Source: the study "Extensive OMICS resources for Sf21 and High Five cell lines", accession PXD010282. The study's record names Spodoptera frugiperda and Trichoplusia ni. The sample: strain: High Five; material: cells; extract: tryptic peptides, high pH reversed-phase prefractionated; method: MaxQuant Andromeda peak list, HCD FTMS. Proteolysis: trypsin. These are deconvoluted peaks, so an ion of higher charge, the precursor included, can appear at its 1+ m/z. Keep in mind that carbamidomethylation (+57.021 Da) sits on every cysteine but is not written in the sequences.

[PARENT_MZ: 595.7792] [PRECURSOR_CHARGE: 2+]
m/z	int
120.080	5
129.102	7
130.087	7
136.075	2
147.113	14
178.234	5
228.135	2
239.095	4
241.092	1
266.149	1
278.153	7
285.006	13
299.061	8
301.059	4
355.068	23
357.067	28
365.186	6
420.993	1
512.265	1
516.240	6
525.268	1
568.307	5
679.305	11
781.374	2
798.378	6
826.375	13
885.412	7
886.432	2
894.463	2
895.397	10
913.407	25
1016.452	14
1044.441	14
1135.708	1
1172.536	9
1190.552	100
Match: RTEEYFSMK
Confidence: 99%
Mass error: +0.1 ppm; Intensity explained: 69%; Protein's organism: Trichoplusia ni; Precursor neutral mass: 1189.544 Da; Order taken from the database: R1-E4
Ion assignments:
| m/z | ion |
|---|---|
| 120.080 | Imm-F |
| 129.102 | y(1)-18 |
| 130.087 | y(1)-17 |
| 136.075 | Imm-Y |
| 147.113 | y(1) |
| 278.153 | y(2) |
| 365.186 | y(3) |
| 516.240 | b(4) |
| 679.305 | b(5) |
| 798.378 | a(6) |
| 826.375 | b(6) |
| 885.412 | a(7) |
| 895.397 | b(7)-18 |
| 913.407 | b(7) |
| 1016.452 | a(8) |
| 1044.441 | b(8) |
| 1190.552 | p |